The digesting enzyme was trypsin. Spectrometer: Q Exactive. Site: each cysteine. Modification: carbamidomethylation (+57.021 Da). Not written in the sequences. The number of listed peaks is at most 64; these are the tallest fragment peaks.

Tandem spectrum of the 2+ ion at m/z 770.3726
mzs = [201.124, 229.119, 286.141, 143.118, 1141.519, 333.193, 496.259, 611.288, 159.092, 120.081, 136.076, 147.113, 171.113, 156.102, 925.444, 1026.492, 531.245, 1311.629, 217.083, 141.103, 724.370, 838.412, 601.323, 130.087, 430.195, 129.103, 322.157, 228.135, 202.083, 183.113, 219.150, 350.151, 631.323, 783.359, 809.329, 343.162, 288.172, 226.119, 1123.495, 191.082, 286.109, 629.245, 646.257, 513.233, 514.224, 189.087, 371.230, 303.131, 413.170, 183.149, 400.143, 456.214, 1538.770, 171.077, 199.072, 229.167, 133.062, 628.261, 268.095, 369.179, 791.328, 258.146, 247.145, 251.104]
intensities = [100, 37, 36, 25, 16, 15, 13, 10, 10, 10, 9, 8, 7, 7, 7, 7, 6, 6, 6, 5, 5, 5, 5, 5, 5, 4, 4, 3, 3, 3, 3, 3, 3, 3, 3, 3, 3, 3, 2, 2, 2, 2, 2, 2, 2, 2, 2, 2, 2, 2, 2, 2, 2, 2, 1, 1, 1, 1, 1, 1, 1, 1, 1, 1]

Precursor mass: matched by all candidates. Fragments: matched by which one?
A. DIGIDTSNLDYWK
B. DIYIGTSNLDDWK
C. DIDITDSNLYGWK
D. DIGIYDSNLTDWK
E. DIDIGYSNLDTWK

A fits best. Compare the matched b and y ions: 12 for A, 4 for B, 4 for C, 6 for D and 5 for E.

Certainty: 99%
What each peak is: y1-H2O 129.103, y1-NH3 130.087, Y immonium 136.076, internal IG-CO 143.118, y1 147.113, W immonium 159.092, internal TS-H2O 171.077, internal IG 171.113, internal TS 189.087, internal DT-H2O 199.072, a2 201.124, internal SN 202.083, internal DT 217.083, internal NL 228.135, b2 229.119, a3 258.146, b3 286.141, internal TSN 303.131, internal YW-CO 322.157, y2 333.193, internal NLD 343.162, internal YW 350.151, internal SNLD 430.195, y3 496.259, y4 611.288, y5 724.370, y6 838.412, y7 925.444, y8 1026.492, y9 1141.519, y11 1311.629